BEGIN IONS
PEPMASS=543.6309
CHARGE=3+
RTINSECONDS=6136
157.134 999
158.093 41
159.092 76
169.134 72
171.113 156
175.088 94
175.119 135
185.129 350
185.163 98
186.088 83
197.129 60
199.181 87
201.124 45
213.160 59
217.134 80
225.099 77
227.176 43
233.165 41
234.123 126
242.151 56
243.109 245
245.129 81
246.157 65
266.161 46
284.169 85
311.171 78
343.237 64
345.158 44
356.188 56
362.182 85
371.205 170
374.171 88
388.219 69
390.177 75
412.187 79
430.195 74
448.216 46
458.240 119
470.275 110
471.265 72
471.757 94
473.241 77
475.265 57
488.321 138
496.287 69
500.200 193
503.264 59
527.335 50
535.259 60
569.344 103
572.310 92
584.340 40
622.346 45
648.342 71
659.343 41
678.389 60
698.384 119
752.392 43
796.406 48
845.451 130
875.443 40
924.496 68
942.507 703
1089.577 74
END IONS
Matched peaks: y2 (284.169), y3 (371.205), y4 (470.275), y5 (569.344), y6 (698.384), y7 (845.451), y8 (942.507), y8^2 (471.757), y9 (1089.577), b2 (185.129), y2-H2O (266.161), y8-H2O (924.496), a2 (157.134), int. AN-CO (158.093), int. LG (171.113), int. AN (186.088), int. IL-CO (199.181), int. FP-CO (217.134), int. SH (225.099), int. IL (227.176), int. LGA (242.151), int. GAN (243.109), int. FP (245.129), int. PFE (374.171), int. GANF (390.177), int. PFEV (473.241), int. PFEVV (572.310), int. PFEVVS (659.343)
Best candidate: AILGANFPFEVVSHK - 99%
Modifications: none
Precursor mass error: -0.8 ppm
Matched intensity: 62%
Bonds covered: 9 of 14
Protein match: Inosine triphosphate pyrophosphatase (733043, Q1HPH5)
Species: Bombyx mori
Order not fixed by the main ion series: A1-I2, L3-N6, H14-K15

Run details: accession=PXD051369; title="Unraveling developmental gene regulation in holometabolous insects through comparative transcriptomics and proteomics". In terms of species, the sample is from Bombyx mori. The sample: material: whole animal; time: egg, freshly laid (white); stage: egg. Proteolysis was carried out with trypsin. Instrument: Orbitrap Exploris 480, HCD.